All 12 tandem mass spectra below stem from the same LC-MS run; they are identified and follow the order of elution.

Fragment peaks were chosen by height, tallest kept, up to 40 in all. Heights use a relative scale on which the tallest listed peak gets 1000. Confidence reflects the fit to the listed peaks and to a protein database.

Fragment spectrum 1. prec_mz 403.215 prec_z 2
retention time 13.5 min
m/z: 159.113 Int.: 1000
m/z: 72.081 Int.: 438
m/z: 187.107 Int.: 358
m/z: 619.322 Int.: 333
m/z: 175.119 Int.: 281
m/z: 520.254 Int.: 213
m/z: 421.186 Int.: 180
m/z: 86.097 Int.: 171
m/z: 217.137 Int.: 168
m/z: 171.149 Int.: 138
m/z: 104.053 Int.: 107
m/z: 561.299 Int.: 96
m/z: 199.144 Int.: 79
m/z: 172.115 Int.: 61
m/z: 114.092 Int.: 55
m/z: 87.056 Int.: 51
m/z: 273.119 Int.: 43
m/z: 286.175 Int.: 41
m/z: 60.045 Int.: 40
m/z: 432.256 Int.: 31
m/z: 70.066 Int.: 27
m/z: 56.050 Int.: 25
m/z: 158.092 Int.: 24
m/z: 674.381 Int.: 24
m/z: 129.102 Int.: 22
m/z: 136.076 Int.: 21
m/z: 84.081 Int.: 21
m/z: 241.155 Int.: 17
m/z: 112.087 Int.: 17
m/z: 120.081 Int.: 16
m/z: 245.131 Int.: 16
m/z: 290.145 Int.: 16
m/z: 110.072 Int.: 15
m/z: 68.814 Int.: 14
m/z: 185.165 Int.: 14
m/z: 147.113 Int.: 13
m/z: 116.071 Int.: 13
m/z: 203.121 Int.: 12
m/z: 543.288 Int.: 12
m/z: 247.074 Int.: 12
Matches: {"SVVVMDR": 0.99}
Elemental formula: C33H60N10O11S | Backbone bonds with an ion: 5 of 6 | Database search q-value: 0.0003 | Organism: Coprothermobacter proteolyticus
Fragment annotation: {"a1": 60.05, "imm(V)": 72.08, "imm(M)": 104.05, "imm(R-NH3)": 112.09, "y1-NH3": 158.09, "a2": 159.11, "internal-VV-CO": 171.15, "y1": 175.12, "b2": 187.11, "internal-VV": 199.14, "internal-MD": 247.07, "y2-NH3": 273.12, "b3": 286.18, "y2": 290.15, "y3": 421.19, "y4": 520.25, "y5": 619.32}

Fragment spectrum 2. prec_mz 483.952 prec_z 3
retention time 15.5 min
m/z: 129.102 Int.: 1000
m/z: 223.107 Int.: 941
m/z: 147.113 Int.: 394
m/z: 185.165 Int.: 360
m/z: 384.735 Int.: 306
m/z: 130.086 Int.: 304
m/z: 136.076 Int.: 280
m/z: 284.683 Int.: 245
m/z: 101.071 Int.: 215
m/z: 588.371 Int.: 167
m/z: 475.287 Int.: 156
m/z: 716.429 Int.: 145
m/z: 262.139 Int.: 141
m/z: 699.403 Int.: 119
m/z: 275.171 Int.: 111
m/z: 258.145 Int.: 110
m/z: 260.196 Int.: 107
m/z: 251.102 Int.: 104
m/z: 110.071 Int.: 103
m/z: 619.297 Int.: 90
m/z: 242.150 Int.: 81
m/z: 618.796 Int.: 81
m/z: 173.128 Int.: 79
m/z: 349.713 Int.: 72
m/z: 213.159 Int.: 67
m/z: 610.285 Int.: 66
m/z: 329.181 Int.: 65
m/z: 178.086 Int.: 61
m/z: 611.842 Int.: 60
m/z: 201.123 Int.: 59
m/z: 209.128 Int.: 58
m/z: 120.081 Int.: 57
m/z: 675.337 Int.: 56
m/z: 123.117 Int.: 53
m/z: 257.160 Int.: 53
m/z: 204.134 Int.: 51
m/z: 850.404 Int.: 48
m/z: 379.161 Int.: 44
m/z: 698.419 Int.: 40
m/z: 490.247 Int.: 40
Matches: {"VKNGDEHAILILK": 0.90}
Elemental formula: C65H112N18O19 | Backbone bonds with an ion: 3 of 12 | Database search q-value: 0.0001 | Organism: Coprothermobacter proteolyticus
Fragment annotation: {"imm(H)": 110.07, "y1-H2O": 129.10, "y1-NH3": 130.09, "y1": 147.11, "y2": 260.20, "y11++": 611.84}

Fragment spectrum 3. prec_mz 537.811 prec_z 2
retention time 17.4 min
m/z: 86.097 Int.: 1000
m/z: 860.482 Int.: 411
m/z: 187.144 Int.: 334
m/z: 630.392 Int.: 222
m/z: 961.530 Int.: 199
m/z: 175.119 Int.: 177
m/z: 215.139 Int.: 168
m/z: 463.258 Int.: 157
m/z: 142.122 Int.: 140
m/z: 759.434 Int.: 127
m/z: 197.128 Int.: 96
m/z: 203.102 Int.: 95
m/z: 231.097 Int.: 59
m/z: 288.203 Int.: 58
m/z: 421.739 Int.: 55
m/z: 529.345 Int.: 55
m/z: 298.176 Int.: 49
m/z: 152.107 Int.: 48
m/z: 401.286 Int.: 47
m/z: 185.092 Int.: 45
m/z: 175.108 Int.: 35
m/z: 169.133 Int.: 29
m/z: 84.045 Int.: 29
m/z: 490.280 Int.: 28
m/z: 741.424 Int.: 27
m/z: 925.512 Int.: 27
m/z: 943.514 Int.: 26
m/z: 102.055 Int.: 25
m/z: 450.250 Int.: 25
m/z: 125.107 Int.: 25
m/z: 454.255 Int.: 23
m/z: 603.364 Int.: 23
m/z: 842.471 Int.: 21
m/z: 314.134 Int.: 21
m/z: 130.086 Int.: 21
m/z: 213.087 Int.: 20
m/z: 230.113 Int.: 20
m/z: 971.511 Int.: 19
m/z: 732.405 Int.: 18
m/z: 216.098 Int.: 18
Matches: {"ITTETQLLR": 0.99}
Elemental formula: C46H83N13O16 | Backbone bonds with an ion: 8 of 8 | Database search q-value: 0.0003 | Organism: Acetivibrio thermocellus
Fragment annotation: {"imm(E-H2O)": 84.05, "imm(L/I)": 86.10, "imm(E)": 102.06, "internal-TT-CO": 175.11, "y1": 175.12, "internal-TT-H2O": 185.09, "a2": 187.14, "b2-H2O": 197.13, "internal-TT": 203.10, "internal-TE-H2O": 213.09, "b2": 215.14, "internal-TQ": 230.11, "internal-TE": 231.10, "y2": 288.20, "b3-H2O": 298.18, "y3": 401.29, "y7-H2O++": 421.74, "y4": 529.35, "y5": 630.39, "y6-H2O": 741.42, "y6": 759.43, "y7-H2O": 842.47, "y7": 860.48, "y8-H2O": 943.51, "y8": 961.53}

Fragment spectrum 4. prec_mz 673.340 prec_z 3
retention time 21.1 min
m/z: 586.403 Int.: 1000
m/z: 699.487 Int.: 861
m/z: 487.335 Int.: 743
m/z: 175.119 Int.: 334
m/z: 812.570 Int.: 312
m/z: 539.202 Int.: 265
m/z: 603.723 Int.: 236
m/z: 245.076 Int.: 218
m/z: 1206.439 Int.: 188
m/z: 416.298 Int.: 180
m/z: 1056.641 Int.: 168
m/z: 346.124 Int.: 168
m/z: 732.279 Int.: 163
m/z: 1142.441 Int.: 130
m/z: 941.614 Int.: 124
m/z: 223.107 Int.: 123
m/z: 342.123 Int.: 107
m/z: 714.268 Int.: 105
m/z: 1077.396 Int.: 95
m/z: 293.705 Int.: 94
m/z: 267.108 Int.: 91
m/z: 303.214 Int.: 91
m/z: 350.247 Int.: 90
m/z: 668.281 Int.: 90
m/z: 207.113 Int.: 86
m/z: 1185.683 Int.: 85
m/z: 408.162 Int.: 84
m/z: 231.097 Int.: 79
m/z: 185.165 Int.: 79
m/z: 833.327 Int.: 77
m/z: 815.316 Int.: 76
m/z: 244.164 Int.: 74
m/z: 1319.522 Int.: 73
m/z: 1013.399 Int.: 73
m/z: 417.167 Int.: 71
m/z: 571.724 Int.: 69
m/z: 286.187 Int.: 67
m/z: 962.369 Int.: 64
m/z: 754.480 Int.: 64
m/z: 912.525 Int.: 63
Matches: {"M[Oxidation]GHM[Oxidation]GSVTEDELLVALKR": 0.99}
Elemental formula: C84H144N24O29S2 | Backbone bonds with an ion: 12 of 17 | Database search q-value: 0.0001 | Organism: Coprothermobacter proteolyticus
Fragment annotation: {"y1": 175.12, "internal-TE": 231.10, "internal-ED": 245.08, "y2-NH3": 286.19, "y5++": 293.71, "y2": 303.21, "b3": 342.12, "internal-TED": 346.12, "y6++": 350.25, "b8-H2O++": 408.16, "y3": 416.30, "b8++": 417.17, "y4": 487.34, "b10++": 539.20, "y5": 586.40, "b11++": 603.72, "b7-CH4SO": 668.28, "y6": 699.49, "b7-H2O": 714.27, "b7": 732.28, "y7": 812.57, "b8-H2O": 815.32, "b8": 833.33, "y8": 941.61, "b9": 962.37, "b10-CH4SO": 1013.40, "y9": 1056.64, "b10": 1077.40, "b11-CH4SO": 1142.44, "y10": 1185.68, "b11": 1206.44, "b12": 1319.52}

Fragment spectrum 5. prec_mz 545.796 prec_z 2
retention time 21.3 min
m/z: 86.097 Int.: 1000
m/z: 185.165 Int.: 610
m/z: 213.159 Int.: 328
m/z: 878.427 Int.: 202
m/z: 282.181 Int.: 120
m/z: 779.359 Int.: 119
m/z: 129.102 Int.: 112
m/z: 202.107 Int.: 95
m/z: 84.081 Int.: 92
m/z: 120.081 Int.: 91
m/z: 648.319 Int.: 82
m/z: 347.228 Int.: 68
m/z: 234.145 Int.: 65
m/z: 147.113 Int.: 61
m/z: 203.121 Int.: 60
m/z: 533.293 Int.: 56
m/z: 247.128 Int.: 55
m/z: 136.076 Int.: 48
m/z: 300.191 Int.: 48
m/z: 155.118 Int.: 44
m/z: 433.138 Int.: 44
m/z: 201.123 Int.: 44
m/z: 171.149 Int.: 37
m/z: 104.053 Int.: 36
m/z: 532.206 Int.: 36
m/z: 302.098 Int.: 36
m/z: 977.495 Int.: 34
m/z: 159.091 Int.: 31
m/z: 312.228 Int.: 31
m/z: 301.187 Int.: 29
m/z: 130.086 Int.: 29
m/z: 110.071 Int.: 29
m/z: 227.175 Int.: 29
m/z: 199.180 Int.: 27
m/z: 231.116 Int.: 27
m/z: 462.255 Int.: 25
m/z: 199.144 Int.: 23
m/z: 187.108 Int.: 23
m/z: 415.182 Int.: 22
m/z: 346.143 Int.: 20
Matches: {"IVVMDADLSK": 0.99}
Elemental formula: C47H83N11O16S | Backbone bonds with an ion: 9 of 9 | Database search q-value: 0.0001 | Organism: Acetivibrio thermocellus
Fragment annotation: {"imm(K-NH3)": 84.08, "imm(L/I)": 86.10, "imm(M)": 104.05, "y1-H2O": 129.10, "y1-NH3": 130.09, "y1": 147.11, "internal-VV-CO": 171.15, "a2": 185.17, "internal-VV": 199.14, "internal-LS": 201.12, "internal-VM-CO": 203.12, "b2": 213.16, "internal-VM": 231.12, "y2": 234.15, "internal-DAD": 302.10, "b3": 312.23, "internal-VMD": 346.14, "y3": 347.23, "internal-DADL": 415.18, "internal-MDAD": 433.14, "y4": 462.26, "y5": 533.29, "y6": 648.32, "y7": 779.36, "y8": 878.43, "y9": 977.50}

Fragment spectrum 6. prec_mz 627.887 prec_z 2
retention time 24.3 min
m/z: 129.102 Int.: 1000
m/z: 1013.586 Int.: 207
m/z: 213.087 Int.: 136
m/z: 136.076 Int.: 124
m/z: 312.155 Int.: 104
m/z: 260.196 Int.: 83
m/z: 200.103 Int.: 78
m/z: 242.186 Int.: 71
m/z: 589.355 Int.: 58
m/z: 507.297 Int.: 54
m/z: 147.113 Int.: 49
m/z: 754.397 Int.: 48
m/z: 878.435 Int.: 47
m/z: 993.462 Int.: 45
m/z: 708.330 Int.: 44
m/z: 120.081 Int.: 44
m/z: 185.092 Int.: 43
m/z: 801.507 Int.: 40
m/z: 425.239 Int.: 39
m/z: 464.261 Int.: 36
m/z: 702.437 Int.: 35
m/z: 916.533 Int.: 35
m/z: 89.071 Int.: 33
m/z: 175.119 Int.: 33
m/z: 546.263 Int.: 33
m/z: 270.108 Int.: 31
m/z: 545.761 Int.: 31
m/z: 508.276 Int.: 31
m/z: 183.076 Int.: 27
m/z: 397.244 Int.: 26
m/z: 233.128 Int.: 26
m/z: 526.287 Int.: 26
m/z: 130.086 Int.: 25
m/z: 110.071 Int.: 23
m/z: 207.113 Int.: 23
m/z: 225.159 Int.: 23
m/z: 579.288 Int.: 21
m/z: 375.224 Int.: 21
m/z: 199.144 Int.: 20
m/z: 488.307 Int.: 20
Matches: {"LKPDVITLDLK": 0.99}
Elemental formula: C58H103N13O17 | Backbone bonds with an ion: 9 of 10 | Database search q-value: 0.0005 | Organism: Acetivibrio thermocellus
Fragment annotation: {"y1-H2O": 129.10, "y1-NH3": 130.09, "y1": 147.11, "b2-NH3": 225.16, "b2": 242.19, "y2": 260.20, "internal-PDV": 312.16, "y3": 375.22, "internal-PDVI": 425.24, "y4": 488.31, "y9++": 507.30, "internal-PDVIT": 526.29, "y5": 589.36, "y6": 702.44, "y7": 801.51, "y8": 916.53, "y9": 1013.59}
Apparently also in the isolation window: YPDGIEDAAFR/2 at m/z 627.29, with y1 175.12, y4 464.26, y5 579.29, y6 708.33, y8 878.44, y9 993.46

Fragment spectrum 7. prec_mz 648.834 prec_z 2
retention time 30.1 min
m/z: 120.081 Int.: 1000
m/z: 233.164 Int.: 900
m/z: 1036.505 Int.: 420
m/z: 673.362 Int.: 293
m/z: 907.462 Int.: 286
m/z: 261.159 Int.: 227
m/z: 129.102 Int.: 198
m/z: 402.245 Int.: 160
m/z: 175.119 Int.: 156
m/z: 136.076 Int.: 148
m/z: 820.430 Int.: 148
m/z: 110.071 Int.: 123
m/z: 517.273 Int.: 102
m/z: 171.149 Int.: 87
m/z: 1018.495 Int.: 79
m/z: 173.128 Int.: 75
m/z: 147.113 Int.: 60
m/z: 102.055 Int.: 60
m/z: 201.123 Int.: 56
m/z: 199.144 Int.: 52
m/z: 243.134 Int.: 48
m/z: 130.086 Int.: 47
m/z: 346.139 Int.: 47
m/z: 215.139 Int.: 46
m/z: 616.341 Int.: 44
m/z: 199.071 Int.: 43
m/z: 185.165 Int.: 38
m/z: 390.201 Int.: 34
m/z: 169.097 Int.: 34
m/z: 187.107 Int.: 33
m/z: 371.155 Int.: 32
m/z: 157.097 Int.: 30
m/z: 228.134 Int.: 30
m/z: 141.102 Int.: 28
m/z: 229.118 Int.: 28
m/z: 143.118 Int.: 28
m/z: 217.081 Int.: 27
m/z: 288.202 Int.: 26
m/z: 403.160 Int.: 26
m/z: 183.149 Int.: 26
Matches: {"FIESFGVDNIR": 0.99}
Elemental formula: C59H89N15O18 | Backbone bonds with an ion: 9 of 10 | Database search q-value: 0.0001 | Organism: Acetivibrio thermocellus
Fragment annotation: {"imm(E)": 102.06, "imm(F)": 120.08, "internal-GV-CO": 129.10, "internal-GV": 157.10, "y1": 175.12, "internal-ES-H2O": 199.07, "internal-IE-CO": 215.14, "internal-ES": 217.08, "internal-NI": 228.13, "a2": 233.16, "internal-IE": 243.13, "b2": 261.16, "y2": 288.20, "b3": 390.20, "y3": 402.25, "y4": 517.27, "y5": 616.34, "y6": 673.36, "y7": 820.43, "y8": 907.46, "y9-H2O": 1018.50, "y9": 1036.51}

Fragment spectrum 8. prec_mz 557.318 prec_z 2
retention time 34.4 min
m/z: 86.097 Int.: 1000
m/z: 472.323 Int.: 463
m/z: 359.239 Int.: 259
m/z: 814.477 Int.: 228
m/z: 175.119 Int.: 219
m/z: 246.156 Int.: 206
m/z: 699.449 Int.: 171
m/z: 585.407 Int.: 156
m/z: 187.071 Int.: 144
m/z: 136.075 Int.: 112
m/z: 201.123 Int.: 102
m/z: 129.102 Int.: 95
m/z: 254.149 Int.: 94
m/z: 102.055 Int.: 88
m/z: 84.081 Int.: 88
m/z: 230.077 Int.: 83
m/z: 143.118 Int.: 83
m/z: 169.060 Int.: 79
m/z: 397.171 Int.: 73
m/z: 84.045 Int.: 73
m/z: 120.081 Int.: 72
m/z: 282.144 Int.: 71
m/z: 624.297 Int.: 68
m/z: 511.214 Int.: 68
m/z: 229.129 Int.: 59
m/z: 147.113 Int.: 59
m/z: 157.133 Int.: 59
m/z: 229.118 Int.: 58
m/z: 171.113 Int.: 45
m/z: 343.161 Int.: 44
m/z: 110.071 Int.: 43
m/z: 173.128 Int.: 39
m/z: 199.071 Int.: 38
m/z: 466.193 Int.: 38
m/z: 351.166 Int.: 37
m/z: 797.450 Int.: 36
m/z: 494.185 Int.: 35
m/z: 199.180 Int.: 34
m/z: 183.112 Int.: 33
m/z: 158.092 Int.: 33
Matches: {"EGLDNILLAR": 0.99}
Elemental formula: C48H84N14O16 | Backbone bonds with an ion: 8 of 9 | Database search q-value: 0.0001 | Organism: Acetivibrio thermocellus
Fragment annotation: {"imm(E-H2O)": 84.05, "imm(L/I)": 86.10, "a1": 102.06, "internal-GL-CO": 143.12, "y1-NH3": 158.09, "b2-H2O": 169.06, "internal-GL": 171.11, "y1": 175.12, "b2": 187.07, "internal-LD-CO": 201.12, "internal-LD": 229.12, "y2-NH3": 229.13, "internal-DN": 230.08, "y2": 246.16, "b3-H2O": 282.14, "internal-LDN": 343.16, "y3": 359.24, "b4-H2O": 397.17, "y4": 472.32, "b5-H2O": 511.21, "y5": 585.41, "b6-H2O": 624.30, "y6": 699.45, "y7-NH3": 797.45, "y7": 814.48}

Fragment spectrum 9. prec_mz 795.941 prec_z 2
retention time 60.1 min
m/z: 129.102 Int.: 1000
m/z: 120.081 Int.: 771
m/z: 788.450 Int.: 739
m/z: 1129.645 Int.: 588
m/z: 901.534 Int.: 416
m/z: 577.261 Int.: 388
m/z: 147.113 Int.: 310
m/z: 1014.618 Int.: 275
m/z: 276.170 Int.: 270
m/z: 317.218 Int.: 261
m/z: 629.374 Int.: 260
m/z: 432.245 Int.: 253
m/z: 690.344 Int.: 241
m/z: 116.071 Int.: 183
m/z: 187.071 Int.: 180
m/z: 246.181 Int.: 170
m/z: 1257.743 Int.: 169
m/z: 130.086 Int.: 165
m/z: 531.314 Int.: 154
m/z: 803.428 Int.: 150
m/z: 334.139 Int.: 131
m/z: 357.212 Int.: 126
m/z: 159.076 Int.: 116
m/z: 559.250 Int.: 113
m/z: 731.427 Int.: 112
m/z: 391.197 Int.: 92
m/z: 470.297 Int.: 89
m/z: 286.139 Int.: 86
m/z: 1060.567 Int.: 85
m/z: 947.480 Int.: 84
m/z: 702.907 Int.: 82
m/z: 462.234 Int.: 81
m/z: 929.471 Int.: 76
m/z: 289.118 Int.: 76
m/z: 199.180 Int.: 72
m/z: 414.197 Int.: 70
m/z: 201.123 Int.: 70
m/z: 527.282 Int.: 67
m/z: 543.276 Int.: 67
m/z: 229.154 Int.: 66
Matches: {"DAFKDLLGSIVDAVK": 0.99}
Elemental formula: C72H119N17O23 | Backbone bonds with an ion: 13 of 14 | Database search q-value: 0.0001 | Organism: Coprothermobacter proteolyticus
Fragment annotation: {"imm(F)": 120.08, "y1-H2O": 129.10, "y1-NH3": 130.09, "y1": 147.11, "a2": 159.08, "b2": 187.07, "internal-SI": 201.12, "y2-NH3": 229.15, "y2": 246.18, "internal-FK": 276.17, "internal-VDA": 286.14, "y3": 317.22, "b3": 334.14, "y7-H2O++": 357.21, "internal-FKD": 391.20, "y4": 432.25, "b4": 462.23, "internal-KDLL": 470.30, "y5": 531.31, "b5-H2O": 559.25, "b5": 577.26, "y12++": 629.37, "b6": 690.34, "y13++": 702.91, "y7": 731.43, "y8": 788.45, "b7": 803.43, "y9": 901.53, "b9-H2O": 929.47, "b9": 947.48, "y10": 1014.62, "b10": 1060.57, "y11": 1129.65, "y12": 1257.74}

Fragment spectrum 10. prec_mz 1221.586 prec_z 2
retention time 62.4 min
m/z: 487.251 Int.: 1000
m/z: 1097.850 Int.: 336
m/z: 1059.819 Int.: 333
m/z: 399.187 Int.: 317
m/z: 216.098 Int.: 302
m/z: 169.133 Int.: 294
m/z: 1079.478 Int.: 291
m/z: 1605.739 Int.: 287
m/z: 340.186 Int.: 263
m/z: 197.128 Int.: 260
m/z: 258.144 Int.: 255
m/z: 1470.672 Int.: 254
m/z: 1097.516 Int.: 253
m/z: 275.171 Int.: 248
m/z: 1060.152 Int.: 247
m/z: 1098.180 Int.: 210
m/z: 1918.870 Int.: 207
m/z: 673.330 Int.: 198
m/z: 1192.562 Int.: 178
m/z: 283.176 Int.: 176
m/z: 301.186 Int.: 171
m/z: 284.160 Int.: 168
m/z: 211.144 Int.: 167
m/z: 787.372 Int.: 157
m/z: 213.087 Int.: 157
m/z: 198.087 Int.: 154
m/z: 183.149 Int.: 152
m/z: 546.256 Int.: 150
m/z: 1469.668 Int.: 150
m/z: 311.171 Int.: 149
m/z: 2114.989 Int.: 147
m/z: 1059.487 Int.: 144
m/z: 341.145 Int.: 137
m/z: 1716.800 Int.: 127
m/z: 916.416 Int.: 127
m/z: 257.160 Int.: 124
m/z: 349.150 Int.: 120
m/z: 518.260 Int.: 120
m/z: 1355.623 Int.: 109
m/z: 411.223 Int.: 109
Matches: {"AGSLPVSDFVNYIYENWPDQK": 0.99}
Elemental formula: C113H160N26O35 | Backbone bonds with an ion: 10 of 20 | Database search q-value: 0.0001 | Organism: Coprothermobacter proteolyticus
Fragment annotation: {"b3-H2O": 198.09, "b3": 216.10, "y2-H2O": 257.16, "y2-NH3": 258.14, "y2": 275.17, "internal-PVS": 284.16, "b4-H2O": 311.17, "internal-PDQ": 341.15, "internal-PVSD": 399.19, "y4": 487.25, "internal-PVSDF": 546.26, "y5": 673.33, "y6": 787.37, "y7": 916.42, "y8": 1079.48, "y9": 1192.56, "y10": 1355.62, "y11": 1469.67, "y11 13C": 1470.67}

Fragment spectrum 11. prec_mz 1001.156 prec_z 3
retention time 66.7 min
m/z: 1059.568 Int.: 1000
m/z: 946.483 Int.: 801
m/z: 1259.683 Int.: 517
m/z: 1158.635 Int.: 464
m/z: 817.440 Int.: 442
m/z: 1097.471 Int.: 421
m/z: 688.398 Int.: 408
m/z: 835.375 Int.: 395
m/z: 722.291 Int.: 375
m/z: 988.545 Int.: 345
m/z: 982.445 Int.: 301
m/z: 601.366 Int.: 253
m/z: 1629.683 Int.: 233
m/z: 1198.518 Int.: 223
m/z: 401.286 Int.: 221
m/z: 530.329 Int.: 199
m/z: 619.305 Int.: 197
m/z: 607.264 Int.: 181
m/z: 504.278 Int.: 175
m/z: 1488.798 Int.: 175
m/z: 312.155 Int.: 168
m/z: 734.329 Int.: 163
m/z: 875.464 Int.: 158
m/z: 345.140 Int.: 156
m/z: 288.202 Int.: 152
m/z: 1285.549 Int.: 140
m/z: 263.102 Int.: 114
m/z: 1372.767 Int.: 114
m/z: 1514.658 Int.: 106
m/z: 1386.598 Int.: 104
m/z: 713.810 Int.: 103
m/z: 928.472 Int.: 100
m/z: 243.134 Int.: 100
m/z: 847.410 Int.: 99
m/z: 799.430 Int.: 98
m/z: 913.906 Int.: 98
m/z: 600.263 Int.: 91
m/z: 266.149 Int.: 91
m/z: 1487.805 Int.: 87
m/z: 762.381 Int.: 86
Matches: {"RMGFDDIFDTSTGADLTVLEESAELLR": 0.99}
Elemental formula: C129H205N33O47S | Backbone bonds with an ion: 20 of 26 | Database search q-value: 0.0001 | Organism: Acetivibrio thermocellus
Fragment annotation: {"internal-LE": 243.13, "internal-FD": 263.10, "y2": 288.20, "internal-TGAD": 345.14, "y3": 401.29, "y4": 530.33, "y5": 601.37, "b5": 607.26, "y6": 688.40, "b6": 722.29, "y7-H2O": 799.43, "y7": 817.44, "b7": 835.38, "b17-NH3++": 913.91, "y8-H2O": 928.47, "y8": 946.48, "b8": 982.45, "y9": 1059.57, "b9": 1097.47, "y10": 1158.64, "b10": 1198.52, "y11": 1259.68, "b11": 1285.55, "y12": 1372.77, "b12": 1386.60, "y13": 1487.81, "b14": 1514.66, "b15": 1629.68}

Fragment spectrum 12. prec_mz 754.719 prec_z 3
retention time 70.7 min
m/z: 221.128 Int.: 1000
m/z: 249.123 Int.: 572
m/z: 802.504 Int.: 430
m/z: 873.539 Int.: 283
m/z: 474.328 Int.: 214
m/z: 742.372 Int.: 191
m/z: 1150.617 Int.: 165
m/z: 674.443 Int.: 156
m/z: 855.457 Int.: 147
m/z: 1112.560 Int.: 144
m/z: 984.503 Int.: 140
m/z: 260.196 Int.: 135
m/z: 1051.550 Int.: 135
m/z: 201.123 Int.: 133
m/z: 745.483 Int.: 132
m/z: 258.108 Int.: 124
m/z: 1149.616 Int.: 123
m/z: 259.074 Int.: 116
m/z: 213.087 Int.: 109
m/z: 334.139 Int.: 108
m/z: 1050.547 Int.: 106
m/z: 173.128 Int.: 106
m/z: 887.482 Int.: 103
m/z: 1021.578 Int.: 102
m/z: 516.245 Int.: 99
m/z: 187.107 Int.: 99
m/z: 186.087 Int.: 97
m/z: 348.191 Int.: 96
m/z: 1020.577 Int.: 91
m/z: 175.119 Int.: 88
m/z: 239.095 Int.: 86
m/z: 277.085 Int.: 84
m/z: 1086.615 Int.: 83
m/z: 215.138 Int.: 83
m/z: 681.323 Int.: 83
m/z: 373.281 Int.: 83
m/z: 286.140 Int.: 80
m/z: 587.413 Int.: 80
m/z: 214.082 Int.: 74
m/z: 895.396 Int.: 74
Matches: {"TFVGEFMTSIEM[Oxidation]AGASITLLK": 0.99}
Elemental formula: C101H164N22O32S2 | Backbone bonds with an ion: 13 of 20 | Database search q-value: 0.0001 | Organism: Tepidanaerobacter acetatoxydans
Fragment annotation: {"internal-SI-CO": 173.13, "internal-SI": 201.12, "internal-IT": 215.14, "a2": 221.13, "b2": 249.12, "internal-EM[Oxidation]-H2O": 259.07, "y2": 260.20, "internal-EM[Oxidation]": 277.09, "internal-VGE": 286.14, "internal-GEF": 334.14, "b3": 348.19, "y3": 373.28, "y4": 474.33, "b5-H2O": 516.25, "y5": 587.41, "y6": 674.44, "b6": 681.32, "y7": 745.48, "y8": 802.50, "y9": 873.54, "b8-H2O": 895.40, "y10": 1020.58, "y10 13C": 1021.58, "y11": 1149.62, "y11 13C": 1150.62}

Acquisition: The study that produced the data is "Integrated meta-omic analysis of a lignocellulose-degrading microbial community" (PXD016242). Cells separated from substrate by centrifugation, bead-beating lysis, SDS-PAGE with each lane cut into 16 slices, in-gel trypsin digestion, C18 desalting; nanoLC-MS/MS on Q Exactive, 90 min gradient, data-dependent top-10, label-free quantification. Conditions of this sample: organism: SEM1b microbial consortium (Ruminiclostridium thermocellum, Coprothermobacter proteolyticus, Methanothermobacter thermautotrophicus and others); material: cells from culture; medium: spruce cellulose medium; time: 13 h. Proteins were subjected to digestion with trypsin. Fragmentation was carried out by HCD, with Q Exactive as the instrument.